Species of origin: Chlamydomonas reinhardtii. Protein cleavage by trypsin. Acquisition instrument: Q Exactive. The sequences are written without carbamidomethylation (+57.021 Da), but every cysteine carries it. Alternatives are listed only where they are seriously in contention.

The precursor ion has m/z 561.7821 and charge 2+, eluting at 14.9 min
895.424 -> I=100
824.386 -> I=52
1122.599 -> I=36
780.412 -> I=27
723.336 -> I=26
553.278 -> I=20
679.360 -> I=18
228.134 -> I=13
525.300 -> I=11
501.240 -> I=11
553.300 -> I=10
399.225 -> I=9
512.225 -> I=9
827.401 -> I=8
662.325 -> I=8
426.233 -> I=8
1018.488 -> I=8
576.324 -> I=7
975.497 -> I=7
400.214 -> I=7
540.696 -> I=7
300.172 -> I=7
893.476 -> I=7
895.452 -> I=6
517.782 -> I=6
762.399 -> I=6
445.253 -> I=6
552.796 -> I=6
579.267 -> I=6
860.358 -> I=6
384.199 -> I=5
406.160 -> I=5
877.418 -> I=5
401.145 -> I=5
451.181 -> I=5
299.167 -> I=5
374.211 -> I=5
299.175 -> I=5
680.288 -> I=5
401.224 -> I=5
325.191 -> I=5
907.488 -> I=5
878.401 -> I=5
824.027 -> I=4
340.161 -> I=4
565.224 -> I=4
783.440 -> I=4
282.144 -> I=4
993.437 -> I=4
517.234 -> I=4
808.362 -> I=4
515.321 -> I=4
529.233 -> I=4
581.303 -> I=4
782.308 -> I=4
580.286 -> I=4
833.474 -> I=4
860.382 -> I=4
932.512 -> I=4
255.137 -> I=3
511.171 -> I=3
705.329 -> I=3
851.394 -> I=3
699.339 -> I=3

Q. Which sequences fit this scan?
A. NLATYDAAQR - high

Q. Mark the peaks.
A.
b2 228.13
b3-NH3 282.14
b3 299.18
y3 374.21
b4 400.21
y4 445.25
internal-ATYD 451.18
prec-NH3(2+) 553.28
y6-H2O 705.33
y6 723.34
y7 824.39
y8-H2O 877.42
y8-NH3 878.40
y8 895.42

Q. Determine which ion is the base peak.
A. Ion y8 is the peak at m/z 895.424: the last 8 residues (ATYDAAQR), charge 1+.